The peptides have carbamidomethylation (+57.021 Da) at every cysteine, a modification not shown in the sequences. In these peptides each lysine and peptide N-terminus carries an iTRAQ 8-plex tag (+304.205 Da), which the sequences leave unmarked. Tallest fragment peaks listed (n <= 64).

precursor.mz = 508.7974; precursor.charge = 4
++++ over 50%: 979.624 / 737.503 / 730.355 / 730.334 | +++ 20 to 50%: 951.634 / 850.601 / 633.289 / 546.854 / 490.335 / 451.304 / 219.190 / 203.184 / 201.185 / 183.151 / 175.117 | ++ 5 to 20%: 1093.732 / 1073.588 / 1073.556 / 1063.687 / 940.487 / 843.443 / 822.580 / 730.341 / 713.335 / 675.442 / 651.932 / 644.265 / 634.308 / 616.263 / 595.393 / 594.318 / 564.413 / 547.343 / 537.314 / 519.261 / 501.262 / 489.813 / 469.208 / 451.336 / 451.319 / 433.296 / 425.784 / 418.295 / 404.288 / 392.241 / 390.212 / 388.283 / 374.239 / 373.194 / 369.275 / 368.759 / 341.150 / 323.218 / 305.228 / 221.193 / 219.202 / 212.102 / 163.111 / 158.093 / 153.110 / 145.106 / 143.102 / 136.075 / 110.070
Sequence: KIEIPLPNEQSR - confident, 99%
Chemical formula: C76[13C]14H154N24[15N]2O26; Theoretical neutral mass: 2031.1938 Da; Mass error: -16.4 ppm; Intensity explained: 34%; Backbone bonds with an ion: 10 of 11; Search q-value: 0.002; Taxon: Arachis hypogaea
Peak annotations:
* 979.624 = b3
* 737.503 = b1
* 633.289 = y5
* 850.601 = b2
* 951.634 = a3
* 175.117 = y1
* 616.263 = y5-NH3
* 730.341 = y6
* 713.335 = y6-NH3
* 390.212 = y3
* 940.487 = y8
* 158.093 = y1-NH3
* 843.443 = y7
* 595.393 = b5(2+)
* 519.261 = y4
* 651.932 = b6(2+)

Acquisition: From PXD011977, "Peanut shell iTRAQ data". Sample from Arachis hypogaea. Recorded for this sample: run type: fraction series; material: shell; extract: high-pH reversed-phase peptide fraction; itraq channels: mixed treatment conditions. The proteins underwent trypsin digestion. Acquired on TripleTOF 5600.